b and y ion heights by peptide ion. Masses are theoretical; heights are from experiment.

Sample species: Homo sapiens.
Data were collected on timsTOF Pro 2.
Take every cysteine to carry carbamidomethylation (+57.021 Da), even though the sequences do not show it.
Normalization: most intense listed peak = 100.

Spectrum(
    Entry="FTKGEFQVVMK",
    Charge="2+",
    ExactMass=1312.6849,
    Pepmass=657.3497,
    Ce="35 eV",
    mz_values=[278.153,377.218,377.222,476.290,563.282,604.349,710.351,751.417,838.409,880.460,937.478,937.481,1036.546,1065.576,1166.624,1167.587],
    intensity_values=[27,26,40,52,56,12,12,26,65,14,33,100,69,14,58,14],
    label=["y(2)","b(3)","y(3)","y(4)","b(5)","y(5)","b(6)","y(6)","b(7)","y(7)","b(8)","y(8)","b(9)","y(9)","y(10)","b(10)"]
)

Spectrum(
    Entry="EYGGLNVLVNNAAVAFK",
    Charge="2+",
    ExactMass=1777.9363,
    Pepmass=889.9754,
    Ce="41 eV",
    mz_values=[294.181,365.218,407.156,464.287,520.240,535.324,606.361,634.283,720.404,733.352,834.447,846.436,933.515,1046.599,1145.668,1173.590,1259.711,1372.795,1414.733,1485.770],
    intensity_values=[13,89,13,33,28,29,31,16,12,57,82,28,100,40,94,16,35,39,33,28],
    label=["y(2)","y(3)","b(4)","y(4)","b(5)","y(5)","y(6)","b(6)","y(7)","b(7)","y(8)","b(8)","y(9)","y(10)","y(11)","b(11)","y(12)","y(13)","b(14)","b(15)"]
)

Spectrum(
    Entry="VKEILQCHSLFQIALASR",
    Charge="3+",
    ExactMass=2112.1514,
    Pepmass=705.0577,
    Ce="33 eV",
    mz_values=[228.171,357.213,446.272,517.309,548.284,621.851,630.393,678.361,701.867,711.440,742.390,758.452,878.980,905.520,943.501,1008.530,1105.636],
    intensity_values=[68,68,13,60,76,45,96,13,13,56,79,58,55,36,100,72,65],
    label=["b(2)","b(3)","y(4)","y(5)","b(9)++","y(11)++","y(6)","b(11)++","y(12)++","b(6)","b(12)++","y(7)","y(15)++","y(8)","y(16)++","b(8)","y(10)"]
)

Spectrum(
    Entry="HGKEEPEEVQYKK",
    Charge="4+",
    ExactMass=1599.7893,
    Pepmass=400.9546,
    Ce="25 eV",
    mz_values=[275.208,339.664,404.185,438.271,452.225,468.707,566.330,581.268,582.270,665.398,794.441,923.483],
    intensity_values=[24,55,67,10,41,73,48,100,63,25,26,21],
    label=["y(2)","b(6)++","b(7)++","y(3)","b(4)","b(8)++","y(4)","b(5)","b(10)++","y(5)","y(6)","y(7)"]
)

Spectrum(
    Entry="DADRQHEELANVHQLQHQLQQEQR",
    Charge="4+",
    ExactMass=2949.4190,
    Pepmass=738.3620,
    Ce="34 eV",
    mz_values=[303.178,362.162,426.683,432.220,491.205,533.773,547.747,560.279,583.265,586.258,640.287,654.344,688.337,689.821,718.374,786.903,801.421,822.380,852.359,928.977,929.480,942.951,981.402,985.519,1011.480,1066.539,1165.523,1194.597,1307.682],
    intensity_values=[83,43,61,90,68,97,53,14,85,74,58,68,57,56,61,29,71,92,14,71,78,58,100,31,15,69,68,14,33],
    label=["y(2)","b(6)++","b(7)++","y(3)","b(8)++","y(8)++","b(9)++","y(4)","b(10)++","b(5)","b(11)++","y(10)++","y(5)","b(12)++","y(11)++","y(12)++","y(6)","b(14)++","b(7)","y(15)++","y(7)","b(16)++","b(8)","y(16)++","b(17)++","y(8)","b(10)","y(9)","y(10)"]
)

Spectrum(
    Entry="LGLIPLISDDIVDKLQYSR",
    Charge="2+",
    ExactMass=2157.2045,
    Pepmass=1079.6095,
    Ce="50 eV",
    mz_values=[284.197,397.281,425.214,494.334,553.273,607.418,666.357,794.452,909.479,1008.547,1121.631,1249.740,1351.685,1438.717,1551.801],
    intensity_values=[100,75,70,91,59,77,13,53,18,30,14,30,62,43,15],
    label=["b(3)","b(4)","y(3)","b(5)","y(4)","b(6)","y(5)","y(6)","y(7)","y(8)","y(9)","b(12)","y(11)","y(12)","y(13)"]
)

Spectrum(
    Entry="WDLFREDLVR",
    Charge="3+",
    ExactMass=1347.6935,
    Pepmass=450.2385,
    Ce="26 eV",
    mz_values=[316.174,394.225,467.759,502.298,524.301,581.814,631.341,962.437],
    intensity_values=[39,28,32,27,100,54,9,37],
    label=["y(5)++","y(6)++","y(7)++","y(4)","y(8)++","y(9)++","y(5)","b(7)"]
)

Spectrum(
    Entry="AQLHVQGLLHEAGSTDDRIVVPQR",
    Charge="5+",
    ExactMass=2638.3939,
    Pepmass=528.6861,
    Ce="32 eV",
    mz_values=[400.230,434.280,491.793,499.299,549.314,598.367,671.857,707.376,711.451,771.897,840.427,896.969,1021.524],
    intensity_values=[78,75,100,100,92,20,55,22,100,55,82,61,61],
    label=["y(3)","y(7)++","y(8)++","y(4)","b(5)","y(5)","y(12)++","y(13)++","y(6)","y(14)++","y(15)++","y(16)++","b(19)++"]
)

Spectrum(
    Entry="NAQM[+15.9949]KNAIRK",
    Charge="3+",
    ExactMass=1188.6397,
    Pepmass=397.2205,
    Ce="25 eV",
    mz_values=[295.142,303.214,416.298,461.181,522.274,589.276,601.378],
    intensity_values=[68,50,32,34,100,56,47],
    label=["b(5)++","y(2)","y(3)","b(4)","b(9)++","b(5)","y(5)"]
)

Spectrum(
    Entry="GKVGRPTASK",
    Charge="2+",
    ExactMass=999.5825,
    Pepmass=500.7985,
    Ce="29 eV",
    mz_values=[285.192,305.182,406.230,498.315,503.282,716.405,815.473],
    intensity_values=[15,58,100,60,48,64,15],
    label=["b(3)","y(3)","y(4)","b(5)","y(5)","y(7)","y(8)"]
)

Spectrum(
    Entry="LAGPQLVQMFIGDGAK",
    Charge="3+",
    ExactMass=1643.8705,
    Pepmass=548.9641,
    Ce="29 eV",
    mz_values=[447.220,467.261,483.739,560.304,580.345,707.372,807.472],
    intensity_values=[36,51,39,32,32,100,13],
    label=["y(5)","b(5)","y(9)++","y(6)","b(6)","y(7)","b(8)"]
)